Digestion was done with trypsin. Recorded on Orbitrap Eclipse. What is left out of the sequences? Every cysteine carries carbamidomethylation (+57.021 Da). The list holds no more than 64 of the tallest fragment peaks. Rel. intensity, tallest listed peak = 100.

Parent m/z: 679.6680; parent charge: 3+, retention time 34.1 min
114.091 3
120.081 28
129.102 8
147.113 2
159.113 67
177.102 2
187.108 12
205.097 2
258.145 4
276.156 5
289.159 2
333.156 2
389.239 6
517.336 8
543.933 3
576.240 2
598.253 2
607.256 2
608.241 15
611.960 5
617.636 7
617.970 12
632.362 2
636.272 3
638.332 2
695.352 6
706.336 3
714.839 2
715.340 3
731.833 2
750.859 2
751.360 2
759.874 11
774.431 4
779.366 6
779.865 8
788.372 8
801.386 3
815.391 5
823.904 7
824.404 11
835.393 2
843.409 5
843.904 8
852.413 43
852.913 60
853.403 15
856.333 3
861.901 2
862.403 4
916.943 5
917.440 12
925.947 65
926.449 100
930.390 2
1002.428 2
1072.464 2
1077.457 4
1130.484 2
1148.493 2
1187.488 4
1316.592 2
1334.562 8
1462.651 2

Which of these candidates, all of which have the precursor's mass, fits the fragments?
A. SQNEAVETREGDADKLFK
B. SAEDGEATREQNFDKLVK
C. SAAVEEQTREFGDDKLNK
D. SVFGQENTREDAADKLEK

D: SVFGQENTREDAADKLEK. Ion matches (b and y): 2 for A, 1 for B, 2 for C and 13 for D.

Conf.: confident, 99%
Annotation: 120.081 (imm F) | 129.102 (y1-H2O) | 147.113 (y1) | 159.113 (a2) | 177.102 (FG-CO internal) | 187.108 (b2) | 205.097 (FG internal) | 258.145 (y2-H2O) | 276.156 (y2) | 333.156 (FGQ internal) | 389.239 (y3) | 517.336 (y4) | 617.636 (y16^3) | 617.970 (y16^3 M+1) | 632.362 (y5) | 638.332 (y11^2) | 695.352 (y12^2) | 751.360 (y13-NH3^2) | 759.874 (y13^2) | 774.431 (y7) | 815.391 (y14-NH3^2) | 823.904 (y14^2) | 824.404 (y14^2 M+1) | 843.409 (y15-H2O^2) | 843.904 (y15-NH3^2) | 852.413 (y15^2) | 852.913 (y15^2 M+1) | 916.943 (y16-H2O^2) | 917.440 (y16-NH3^2) | 925.947 (y16^2) | 926.449 (y16^2 M+1) | 1316.592 (b12-H2O)